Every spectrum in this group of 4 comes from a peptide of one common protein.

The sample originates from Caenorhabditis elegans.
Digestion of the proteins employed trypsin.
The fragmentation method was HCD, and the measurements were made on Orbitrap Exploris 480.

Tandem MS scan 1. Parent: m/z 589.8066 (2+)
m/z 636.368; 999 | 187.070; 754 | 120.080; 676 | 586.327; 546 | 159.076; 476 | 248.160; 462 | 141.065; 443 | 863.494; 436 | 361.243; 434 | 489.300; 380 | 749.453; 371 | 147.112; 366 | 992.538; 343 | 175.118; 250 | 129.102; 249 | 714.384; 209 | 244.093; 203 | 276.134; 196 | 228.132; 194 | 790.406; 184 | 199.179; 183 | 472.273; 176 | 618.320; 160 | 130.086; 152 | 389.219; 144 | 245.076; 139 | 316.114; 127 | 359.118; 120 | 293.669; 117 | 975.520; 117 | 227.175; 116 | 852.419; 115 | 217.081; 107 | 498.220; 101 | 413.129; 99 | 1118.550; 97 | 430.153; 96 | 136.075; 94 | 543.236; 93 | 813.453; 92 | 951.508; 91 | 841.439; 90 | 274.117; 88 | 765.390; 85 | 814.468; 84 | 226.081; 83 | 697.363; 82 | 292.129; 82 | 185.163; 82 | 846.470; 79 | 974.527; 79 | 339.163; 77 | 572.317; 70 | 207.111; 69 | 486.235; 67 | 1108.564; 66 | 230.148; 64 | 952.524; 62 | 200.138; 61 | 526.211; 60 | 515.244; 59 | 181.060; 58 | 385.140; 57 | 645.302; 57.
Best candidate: ADENLFQLTK, 99%
Identified fragments: {"immonium F": 120.080, "y_1-H2O": 129.102, "y_1-NH3": 130.086, "y_1": 147.112, "a_2": 159.076, "b_2": 187.070, "int NL-CO": 200.138, "int DE-CO": 217.081, "int EN-H2O": 226.081, "int NL": 228.132, "y_2-H2O": 230.148, "int EN": 244.093, "int DE": 245.076, "y_2": 248.160, "int FQ": 276.134, "b_3": 316.114, "int DEN": 359.118, "y_3": 361.243, "int LFQ": 389.219, "b_4-NH3": 413.129, "b_4": 430.153, "y_4-NH3": 472.273, "y_4": 489.300, "a_5": 515.244, "b_5-NH3": 526.211, "b_5": 543.236, "y_5": 636.368, "y_6": 749.453, "y_7-NH3": 846.470, "y_7": 863.494, "y_8-H2O": 974.527, "y_8-NH3": 975.520, "y_8": 992.538}

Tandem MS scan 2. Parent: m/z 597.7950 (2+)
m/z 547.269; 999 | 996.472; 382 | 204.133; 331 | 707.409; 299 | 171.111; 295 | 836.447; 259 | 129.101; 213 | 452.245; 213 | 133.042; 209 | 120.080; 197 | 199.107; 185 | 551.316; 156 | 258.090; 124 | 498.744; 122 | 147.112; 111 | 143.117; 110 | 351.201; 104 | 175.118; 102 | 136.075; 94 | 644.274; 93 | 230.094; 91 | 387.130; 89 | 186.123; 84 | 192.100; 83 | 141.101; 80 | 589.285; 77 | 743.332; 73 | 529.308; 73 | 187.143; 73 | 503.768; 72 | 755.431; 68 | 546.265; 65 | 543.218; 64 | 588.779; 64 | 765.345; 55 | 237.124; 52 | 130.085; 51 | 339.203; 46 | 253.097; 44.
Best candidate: TPC(cam)EGVVTFGK, 99%
Identified fragments: {"immonium F": 120.080, "y_1-H2O": 129.101, "y_1-NH3": 130.085, "immonium C(cam)": 133.042, "y_1": 147.112, "a_2": 171.111, "y_2-H2O": 186.123, "b_2": 199.107, "y_2": 204.133, "int PC(cam)-CO": 230.094, "int PC(cam)": 258.090, "y_3": 351.201, "int PC(cam)E": 387.130, "y_4": 452.245, "y_9++": 498.744, "int PC(cam)EGV": 543.218, "y_10++": 547.269, "y_5": 551.316, "precursor-NH3++": 589.285, "b_6": 644.274, "y_7": 707.409, "b_7": 743.332, "y_8": 836.447, "y_9": 996.472}

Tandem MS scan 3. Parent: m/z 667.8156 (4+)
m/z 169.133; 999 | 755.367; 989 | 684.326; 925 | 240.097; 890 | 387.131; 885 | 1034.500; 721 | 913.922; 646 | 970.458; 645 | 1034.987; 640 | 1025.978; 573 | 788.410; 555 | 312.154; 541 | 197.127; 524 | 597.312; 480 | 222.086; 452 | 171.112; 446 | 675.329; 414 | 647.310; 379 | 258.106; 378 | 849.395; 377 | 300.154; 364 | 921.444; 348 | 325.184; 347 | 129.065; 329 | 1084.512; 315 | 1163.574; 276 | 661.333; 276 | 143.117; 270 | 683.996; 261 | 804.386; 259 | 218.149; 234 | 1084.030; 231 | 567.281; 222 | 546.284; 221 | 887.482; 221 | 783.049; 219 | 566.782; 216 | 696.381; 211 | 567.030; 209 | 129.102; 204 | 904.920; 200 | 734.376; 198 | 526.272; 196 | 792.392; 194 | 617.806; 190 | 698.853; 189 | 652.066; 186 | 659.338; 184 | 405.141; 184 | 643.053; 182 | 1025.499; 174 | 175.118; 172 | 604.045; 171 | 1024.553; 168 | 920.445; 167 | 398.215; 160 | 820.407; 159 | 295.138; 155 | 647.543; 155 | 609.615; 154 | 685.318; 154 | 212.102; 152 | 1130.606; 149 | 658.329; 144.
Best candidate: EQM(ox)PVQIEDDAHEDKVLEEIER, 99%
Identified fragments: {"int PV-CO": 169.133, "y_1": 175.118, "int PV": 197.127, "b_2-H2O": 240.097, "b_2": 258.106, "int PVQ": 325.184, "b_3-H2O": 387.131, "b_3": 405.141, "y_4": 546.284, "y_19++++": 566.782, "y_19++++ isotope": 567.030, "y_19++++ 2nd isotope": 567.281, "y_15+++": 609.615, "y_16+++": 647.310, "y_5": 675.329, "y_11++": 698.853, "y_12++": 734.376, "y_19+++": 755.367, "y_6": 788.410, "y_20+++": 804.386, "y_14++": 849.395, "y_7": 887.482, "y_15-H2O++": 904.920, "y_15++": 913.922, "y_16++": 970.458, "y_17-H2O++": 1025.499, "y_17-NH3++": 1025.978, "y_17++": 1034.500, "y_18++": 1084.030, "y_9": 1130.606}

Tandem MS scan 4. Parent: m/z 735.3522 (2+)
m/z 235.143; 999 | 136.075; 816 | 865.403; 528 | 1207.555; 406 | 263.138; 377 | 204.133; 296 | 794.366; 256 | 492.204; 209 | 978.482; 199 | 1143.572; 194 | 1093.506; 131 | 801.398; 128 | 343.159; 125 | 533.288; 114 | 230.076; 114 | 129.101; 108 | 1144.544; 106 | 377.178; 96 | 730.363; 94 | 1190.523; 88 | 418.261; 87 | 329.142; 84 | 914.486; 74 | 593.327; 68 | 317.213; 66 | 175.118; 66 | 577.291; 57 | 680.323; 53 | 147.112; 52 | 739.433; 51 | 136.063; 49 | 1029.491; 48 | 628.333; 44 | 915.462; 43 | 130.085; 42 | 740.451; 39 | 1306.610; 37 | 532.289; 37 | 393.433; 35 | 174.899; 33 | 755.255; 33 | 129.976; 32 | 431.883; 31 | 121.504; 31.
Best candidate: YVNDLANM(ox)DTIGK, 99%
Identified fragments: {"y_1-H2O": 129.101, "y_1-NH3": 130.085, "immonium Y": 136.075, "y_1": 147.112, "y_2": 204.133, "int ND": 230.076, "a_2": 235.143, "b_2": 263.138, "y_3": 317.213, "int VND": 329.142, "int NDL": 343.159, "b_3": 377.178, "y_4": 418.261, "b_4": 492.204, "y_5": 533.288, "y_6": 680.323, "y_7-CH4SO": 730.363, "y_7": 794.366, "y_8-CH4SO": 801.398, "y_8": 865.403, "y_9-CH4SO": 914.486, "y_9": 978.482, "y_10": 1093.506, "y_11-NH3": 1190.523, "y_11": 1207.555, "y_12": 1306.610}

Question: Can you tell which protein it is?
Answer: RNA polymerase II subunit A C-terminal domain phosphatase (fcp-1, Q95QG8).

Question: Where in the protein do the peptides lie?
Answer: TPCEGVVTFGK (46-56), EQMPVQIEDDAHEDKVLEEIER (298-319), ADENLFQLTK (436-445), YVNDLANMDTIGK (459-471).

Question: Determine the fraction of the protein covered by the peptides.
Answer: 8% of the protein: 56 of 659 residues.